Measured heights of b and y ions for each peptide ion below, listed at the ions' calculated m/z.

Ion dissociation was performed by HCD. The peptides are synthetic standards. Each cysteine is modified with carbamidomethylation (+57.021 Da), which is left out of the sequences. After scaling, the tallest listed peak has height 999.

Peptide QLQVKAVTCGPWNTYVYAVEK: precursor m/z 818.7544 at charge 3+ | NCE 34
147.113 395 y1
242.150 103 b2
276.155 220 y2
370.208 178 b3
375.224 138 y3
446.261 83 y4
609.324 170 y5
708.393 123 y6
1085.577 999 b10
1086.547 70 y9
1482.752 408 b13

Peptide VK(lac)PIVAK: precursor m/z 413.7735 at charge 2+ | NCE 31
147.113 137 y1
218.150 162 y2
255.668 1 b4++
264.181 38 y5++
300.192 357 b2
317.218 219 y3
340.721 1 b6++
364.239 80 y6++
397.245 10 b3
430.302 23 y4
510.329 54 b4
527.355 999 y5
609.397 23 b5
680.434 6 b6
727.471 96 y6

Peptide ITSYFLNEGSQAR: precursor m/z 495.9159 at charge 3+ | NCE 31
175.119 422 y1
187.611 20 y3++
215.139 415 b2
246.156 263 y2
302.171 52 b3
324.159 31 y6++
374.215 368 y3
381.180 135 y7++
511.257 37 y9++
518.268 999 y5
592.788 15 y10++
612.303 263 b5
647.311 407 y6
725.387 36 b6
761.354 416 y7
839.430 45 b7
874.438 58 y8
968.472 16 b8
1021.506 41 y9
1184.569 7 y10

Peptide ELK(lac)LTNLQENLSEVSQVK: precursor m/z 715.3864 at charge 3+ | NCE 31
147.113 683 y1
222.129 83 b3++
243.134 329 b2
246.181 168 y2
374.240 99 y3
386.216 512 b6++
442.758 69 b7++
443.250 422 b3
461.272 496 y4
502.275 9 y9++
560.340 403 y5
571.309 154 b9++
657.382 101 b5
689.383 347 y6
771.425 163 b6
776.415 999 y7
794.912 79 y14++
842.444 16 b14++
884.509 127 b7
889.499 117 y8
1003.542 57 y9
1012.567 149 b8
1132.584 212 y10
1260.643 80 y11
1373.727 41 y12
1588.818 11 y14

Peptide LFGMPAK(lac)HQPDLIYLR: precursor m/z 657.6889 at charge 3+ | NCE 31
175.119 492 y1
261.160 634 b2
288.203 48 y2
318.181 584 b3
409.217 49 b7++
445.261 59 y7++
449.222 74 b4
451.266 169 y3
509.290 75 y8++
564.350 41 y4
577.819 82 y9++
617.312 114 b6
677.434 165 y5
677.878 150 y10++
704.358 13 b12++
713.396 5 y11++
761.922 999 y12++
792.461 194 y6
855.953 295 y14++
889.514 618 y7
929.488 317 y15++
1017.573 172 y8
1154.632 77 y9
1294.625 21 b11
1354.748 19 y10

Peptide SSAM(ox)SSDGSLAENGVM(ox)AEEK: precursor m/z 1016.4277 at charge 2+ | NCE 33
147.113 347 y1
246.108 999 b3
276.155 297 y2
393.144 811 b4
405.198 190 y3
476.235 546 y4
623.271 730 y5
779.360 427 y7
893.403 552 y8
1022.446 699 y9
1093.483 958 y10
1206.567 477 y11
1293.599 278 y12
1350.621 427 y13
1465.647 257 y14
1552.680 197 y15
1639.712 232 y16

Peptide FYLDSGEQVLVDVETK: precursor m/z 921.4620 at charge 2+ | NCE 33
147.113 339 y1
248.160 410 y2
311.139 999 b2
377.203 176 y3
476.271 303 y4
539.250 110 b4
591.298 564 y5
690.367 362 y6
803.451 651 y7
812.346 69 b7
902.519 250 y8
1030.578 207 y9
1159.620 89 y10
1216.642 320 y11
1303.674 468 y12
1418.701 396 y13
1531.785 270 y14

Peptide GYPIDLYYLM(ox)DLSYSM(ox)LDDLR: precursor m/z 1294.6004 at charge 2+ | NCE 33
175.119 329 y1
221.092 130 b2
288.203 999 y2
318.145 140 b3
403.230 289 y3
518.257 131 y4
546.256 99 b5
631.341 229 y5
659.340 90 b6
778.376 116 y6
822.403 67 b7
865.408 168 y7
1028.472 89 y8
1115.504 247 y9
1228.588 172 y10
1343.615 144 y11
1490.650 92 y12
1603.734 80 y13
1766.798 61 y14

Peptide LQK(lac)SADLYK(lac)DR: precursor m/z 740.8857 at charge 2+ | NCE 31
175.119 416 y1
242.150 612 b2
290.146 99 y2
383.708 8 y5++
442.266 350 b3
490.262 203 y3
496.258 6 b8++
520.256 8 y8++
529.298 28 b4
600.335 5 b5
620.314 22 y9++
653.325 281 y4
684.344 95 y10++
715.362 17 b6
766.409 330 y5
828.446 14 b7
881.436 270 y6
952.473 361 y7
1039.505 999 y8
1239.622 744 y9
1367.680 10 y10

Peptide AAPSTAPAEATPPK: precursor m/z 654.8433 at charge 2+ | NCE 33
143.081 60 b2
147.113 170 y1
240.134 122 b3
244.166 234 y2
327.166 38 b4
341.218 999 y3
428.214 77 b5
442.266 63 y4
513.303 60 y5

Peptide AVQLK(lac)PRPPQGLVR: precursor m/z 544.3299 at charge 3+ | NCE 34
171.113 173 b2
175.119 265 y1
299.171 182 b3
383.732 57 y7++
412.255 45 b4
444.293 18 y4
461.783 36 y8++
510.309 999 y9++
610.367 422 y10++
666.909 584 y11++
730.938 765 y12++
766.457 191 y7
1019.611 18 y9

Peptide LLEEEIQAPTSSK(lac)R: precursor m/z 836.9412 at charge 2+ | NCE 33
175.119 74 y1
227.175 206 b2
356.218 95 b3
375.235 26 y2
462.267 42 y3
473.751 11 y8++
485.261 103 b4
549.299 44 y4
614.303 151 b5
650.347 35 y5
727.387 42 b6
747.400 999 y6
818.437 724 y7
855.446 24 b7
926.483 29 b8
946.495 728 y8
1059.579 383 y9
1188.622 194 y10
1317.664 173 y11
1446.707 154 y12
1559.791 9 y13